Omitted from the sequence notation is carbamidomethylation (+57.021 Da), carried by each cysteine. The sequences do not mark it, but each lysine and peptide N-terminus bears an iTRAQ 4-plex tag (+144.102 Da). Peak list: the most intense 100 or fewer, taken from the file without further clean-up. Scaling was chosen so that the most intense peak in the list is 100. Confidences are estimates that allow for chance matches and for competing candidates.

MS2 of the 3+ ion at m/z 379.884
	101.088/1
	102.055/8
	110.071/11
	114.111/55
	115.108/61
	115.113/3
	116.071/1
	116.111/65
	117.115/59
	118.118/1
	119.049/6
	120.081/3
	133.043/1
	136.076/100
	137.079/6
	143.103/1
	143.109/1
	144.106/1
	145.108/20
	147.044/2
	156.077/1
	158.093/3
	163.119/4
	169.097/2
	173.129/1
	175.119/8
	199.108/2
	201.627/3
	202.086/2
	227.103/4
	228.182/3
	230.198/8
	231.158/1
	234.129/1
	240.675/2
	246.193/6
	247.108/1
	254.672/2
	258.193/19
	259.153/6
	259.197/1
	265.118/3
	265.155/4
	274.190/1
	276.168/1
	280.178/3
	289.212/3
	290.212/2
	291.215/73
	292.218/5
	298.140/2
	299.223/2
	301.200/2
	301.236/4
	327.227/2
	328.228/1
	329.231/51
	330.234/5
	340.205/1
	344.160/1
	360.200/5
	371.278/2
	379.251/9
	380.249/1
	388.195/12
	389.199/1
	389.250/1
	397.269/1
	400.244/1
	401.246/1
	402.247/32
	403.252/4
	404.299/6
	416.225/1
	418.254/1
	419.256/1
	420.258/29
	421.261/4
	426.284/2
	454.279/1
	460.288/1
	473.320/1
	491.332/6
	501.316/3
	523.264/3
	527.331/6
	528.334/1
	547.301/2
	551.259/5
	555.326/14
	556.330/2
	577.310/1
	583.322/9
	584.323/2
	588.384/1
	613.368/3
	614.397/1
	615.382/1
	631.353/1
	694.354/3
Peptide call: LAPEYEK
P(correct): 0.98
Modifications: only the fixed ones; Formula: C47[13C]6H84N10[15N]2O15; Calculated mass: 1136.6321 Da; Intensity explained: 80%; Bond coverage: 6 of 6; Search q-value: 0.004; Source protein: Protein disulfide-isomerase A4 (Pdia4, P08003); Location: 205-211; Species: Mus musculus; Precursor neutral mass: 1136.630 Da; Order not shown by the fragments: none
Ions assigned: Imm-E (102.055), reporter ion (114.111), reporter ion (115.108), reporter ion (115.113), reporter ion (116.111), reporter ion (117.115), reporter ion 13C (118.118), Imm-Y (136.076), Imm-Y 13C (137.079), cleaved tag (145.108), int AP (169.097), int PE-CO (199.108), y2-H2O^2 (201.627), int PE (227.103), a1 (230.198), b1 (258.193), b1 13C (259.197), y1-NH3 (274.190), y1 (291.215), y1 13C (292.218), int APE (298.140), a2 (301.236), b2 (329.231), b2 13C (330.234), y2-H2O (402.247), y2-H2O 13C (403.252), y2 (420.258), y2 13C (421.261), b3 (426.284), a4 (527.331), a4 13C (528.334), b4 (555.326), b4 13C (556.330), y3 (583.322), y3 13C (584.323), y4-H2O (694.354)

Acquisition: Sample origin: Mus musculus. Recorded for this sample: material: sperm; itraq mix: Cmtm4 knockout and wild type. The protein sample was treated with trypsin for digestion. Instrument = Q Exactive.